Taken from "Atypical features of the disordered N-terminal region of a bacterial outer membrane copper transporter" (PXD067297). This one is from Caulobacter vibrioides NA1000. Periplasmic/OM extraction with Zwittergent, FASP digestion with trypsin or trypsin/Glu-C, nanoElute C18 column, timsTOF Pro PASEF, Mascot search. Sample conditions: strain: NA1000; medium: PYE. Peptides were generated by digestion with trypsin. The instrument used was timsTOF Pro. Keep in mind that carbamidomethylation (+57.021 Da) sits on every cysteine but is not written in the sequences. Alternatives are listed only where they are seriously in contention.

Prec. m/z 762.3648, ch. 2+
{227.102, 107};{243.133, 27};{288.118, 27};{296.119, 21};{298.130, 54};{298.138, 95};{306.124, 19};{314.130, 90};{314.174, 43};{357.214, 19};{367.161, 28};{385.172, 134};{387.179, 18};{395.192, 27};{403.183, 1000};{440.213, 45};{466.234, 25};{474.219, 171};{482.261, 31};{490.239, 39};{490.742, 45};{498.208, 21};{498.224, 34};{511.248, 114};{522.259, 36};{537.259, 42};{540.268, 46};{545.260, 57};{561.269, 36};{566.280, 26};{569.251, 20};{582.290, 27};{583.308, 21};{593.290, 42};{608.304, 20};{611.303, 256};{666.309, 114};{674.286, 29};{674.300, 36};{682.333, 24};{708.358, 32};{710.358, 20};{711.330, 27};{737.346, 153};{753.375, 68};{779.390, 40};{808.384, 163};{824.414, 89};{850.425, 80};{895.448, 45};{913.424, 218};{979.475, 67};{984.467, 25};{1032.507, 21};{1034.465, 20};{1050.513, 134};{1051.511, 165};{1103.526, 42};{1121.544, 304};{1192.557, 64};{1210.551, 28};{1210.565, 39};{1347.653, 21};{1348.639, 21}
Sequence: ELAPEAPAAEAAPESA, probability 0.99
Modifications: none
Elemental formula: C65H102N16O26
Precursor mass error: -0.0 ppm
Intensity explained: 72%
Cleavages seen: 12 of 15
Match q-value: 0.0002
From protein: Small ribosomal subunit protein uS2 (rpsB, B8GWS3)
Organism: Caulobacter vibrioides
Measured neutral mass: 1522.715 Da
Order taken from the database: E1-L2, P4-E5, S15-A16
Peak labels: 227.10 (internal PE); 243.13 (b2); 288.12 (y3-H2O); 298.14 (internal APE); 306.12 (y3); 314.17 (b3); 385.17 (y4-H2O); 395.19 (internal PEAP); 403.18 (y4); 440.21 (internal PAAEA); 474.22 (y5); 511.25 (internal PAAEAA); 522.26 (b5-H2O); 540.27 (b5); 545.26 (y6); 583.31 (a6); 593.29 (b6-H2O); 611.30 (b6); 674.30 (y7); 708.36 (b7); 779.39 (b8); 850.43 (b9); 913.42 (y10); 979.48 (b10); 984.47 (y11); 1032.51 (b11-H2O); 1050.51 (b11); 1051.51 (b11 iso1); 1103.53 (b12-H2O); 1121.54 (b12); 1192.56 (y13-H2O); 1210.57 (y13); 1347.65 (b14)